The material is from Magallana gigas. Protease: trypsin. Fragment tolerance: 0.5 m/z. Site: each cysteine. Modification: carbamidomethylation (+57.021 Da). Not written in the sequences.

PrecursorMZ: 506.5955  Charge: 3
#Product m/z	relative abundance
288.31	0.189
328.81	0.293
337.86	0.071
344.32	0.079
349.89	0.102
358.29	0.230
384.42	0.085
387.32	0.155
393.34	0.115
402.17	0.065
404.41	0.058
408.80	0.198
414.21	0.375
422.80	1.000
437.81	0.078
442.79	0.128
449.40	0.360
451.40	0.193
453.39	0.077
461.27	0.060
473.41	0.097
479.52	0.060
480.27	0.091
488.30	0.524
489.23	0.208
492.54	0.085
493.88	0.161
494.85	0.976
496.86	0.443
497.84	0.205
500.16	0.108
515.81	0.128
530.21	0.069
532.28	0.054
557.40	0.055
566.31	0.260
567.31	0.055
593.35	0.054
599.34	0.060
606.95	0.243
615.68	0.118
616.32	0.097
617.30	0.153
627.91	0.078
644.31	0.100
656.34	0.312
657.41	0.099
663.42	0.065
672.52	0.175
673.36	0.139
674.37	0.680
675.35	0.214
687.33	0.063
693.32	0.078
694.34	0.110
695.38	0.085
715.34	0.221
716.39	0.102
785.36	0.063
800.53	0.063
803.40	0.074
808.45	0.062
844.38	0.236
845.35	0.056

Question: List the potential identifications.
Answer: MRIENAEGETVLR, probability 0.99

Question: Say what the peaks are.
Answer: 422.80 = b7^2; 494.85 = y9^2; 674.37 = y6; 488.30 = y4; 566.31 = b10^2; 606.95 = b11-H2O^2 or y11-H2O^2; 844.38 = b7; 358.29 = b6^2; 715.34 = b6; 675.35 = y6+i; 489.23 = y4+i; 451.40 = b8^2; 672.52 = b12^2; 387.32 = y3; 617.30 = y5; 515.81 = b9^2; 615.68 = y11^2 or b11^2; 694.34 = y12^2; 716.39 = b6+i; 644.31 = b5; 437.81 = y8^2; 803.40 = y7; 337.86 = y6^2; 530.21 = b4; 402.17 = y7^2; 785.36 = y7-H2O; 599.34 = y5-H2O; 845.35 = b7+i